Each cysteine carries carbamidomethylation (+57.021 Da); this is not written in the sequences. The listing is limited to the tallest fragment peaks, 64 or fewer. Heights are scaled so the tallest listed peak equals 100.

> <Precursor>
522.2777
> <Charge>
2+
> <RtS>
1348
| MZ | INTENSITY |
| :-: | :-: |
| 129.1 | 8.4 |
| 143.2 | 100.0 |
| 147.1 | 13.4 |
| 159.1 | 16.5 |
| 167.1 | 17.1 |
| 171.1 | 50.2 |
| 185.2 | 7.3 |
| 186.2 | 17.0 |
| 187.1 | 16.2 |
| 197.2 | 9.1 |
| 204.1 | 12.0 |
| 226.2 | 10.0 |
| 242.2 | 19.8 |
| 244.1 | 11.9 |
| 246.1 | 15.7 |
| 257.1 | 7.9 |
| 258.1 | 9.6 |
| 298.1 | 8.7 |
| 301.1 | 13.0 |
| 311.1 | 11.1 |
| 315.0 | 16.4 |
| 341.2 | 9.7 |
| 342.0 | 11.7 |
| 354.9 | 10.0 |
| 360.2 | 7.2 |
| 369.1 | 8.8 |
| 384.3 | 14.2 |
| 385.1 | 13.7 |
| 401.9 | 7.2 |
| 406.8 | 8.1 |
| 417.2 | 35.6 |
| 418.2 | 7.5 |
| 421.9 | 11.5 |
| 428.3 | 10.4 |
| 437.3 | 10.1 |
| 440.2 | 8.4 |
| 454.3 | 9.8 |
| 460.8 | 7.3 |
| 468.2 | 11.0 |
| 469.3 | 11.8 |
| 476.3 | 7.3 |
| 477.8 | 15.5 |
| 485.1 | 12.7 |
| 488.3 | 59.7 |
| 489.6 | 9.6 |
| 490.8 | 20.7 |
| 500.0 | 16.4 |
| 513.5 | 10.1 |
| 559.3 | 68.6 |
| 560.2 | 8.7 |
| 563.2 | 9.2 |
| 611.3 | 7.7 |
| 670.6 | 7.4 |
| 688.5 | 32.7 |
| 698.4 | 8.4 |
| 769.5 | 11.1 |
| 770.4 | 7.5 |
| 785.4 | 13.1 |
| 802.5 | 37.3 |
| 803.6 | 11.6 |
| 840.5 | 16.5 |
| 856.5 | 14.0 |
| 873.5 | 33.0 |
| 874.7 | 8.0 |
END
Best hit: GLANEAAGNVK
Reliability: very strong
Monoisotopic mass: 1042.5407 Da
Precursor error: +0.1 ppm
Matched intensity: 55%
Cleavages seen: 9 of 10
Precursor neutral mass: 1042.541 Da
Residues the ladder does not order: G1-L2
Peak annotations: 129.1 = y1-H2O | 143.2 = a2 | 147.1 = y1 | 171.1 = b2 | 242.2 = b3 | 246.1 = y2 | 360.2 = y3 | 401.9 = y8++ | 417.2 = y4 | 418.2 = y4 iso1 | 437.3 = y9++ | 468.2 = b5-NH3 | 488.3 = y5 | 513.5 = prec-H2O++ | 559.3 = y6 | 560.2 = y6 iso1 | 688.5 = y7 | 785.4 = y8-NH3 | 802.5 = y8 | 803.6 = y8 iso1 | 856.5 = y9-NH3 | 873.5 = y9 | 874.7 = y9 iso1

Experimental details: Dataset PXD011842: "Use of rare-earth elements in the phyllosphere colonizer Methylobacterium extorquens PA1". The sample originates from Methylorubrum extorquens PA1. Conditions of this sample: strain: PA1; material: bacterial cells; setting: in planta (Arabidopsis thaliana phyllosphere). Protease used: trypsin. How were the spectra acquired? On Orbitrap Fusion, using HCD. The fragment scans are low resolution (about ±0.5 m/z).